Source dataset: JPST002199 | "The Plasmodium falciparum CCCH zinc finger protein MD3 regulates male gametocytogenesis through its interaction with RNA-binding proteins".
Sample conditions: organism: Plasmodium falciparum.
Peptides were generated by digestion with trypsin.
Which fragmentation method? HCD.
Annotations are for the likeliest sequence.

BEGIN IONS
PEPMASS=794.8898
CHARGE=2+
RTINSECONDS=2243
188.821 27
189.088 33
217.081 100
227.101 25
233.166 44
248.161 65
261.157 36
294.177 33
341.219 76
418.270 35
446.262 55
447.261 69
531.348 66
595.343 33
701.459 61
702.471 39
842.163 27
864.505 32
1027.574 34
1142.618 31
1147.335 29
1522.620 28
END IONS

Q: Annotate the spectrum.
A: y2 at 248.161, y4 at 418.270, y5 at 531.348, y7 at 701.459, y8 at 864.505, y9 at 1027.574, y10 at 1142.618, b2 at 217.081, a2 at 189.088, AVLG internal at 341.219, YAVL internal at 447.261

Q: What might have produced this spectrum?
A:
1) TDETDYYAVLGLTK - 0.99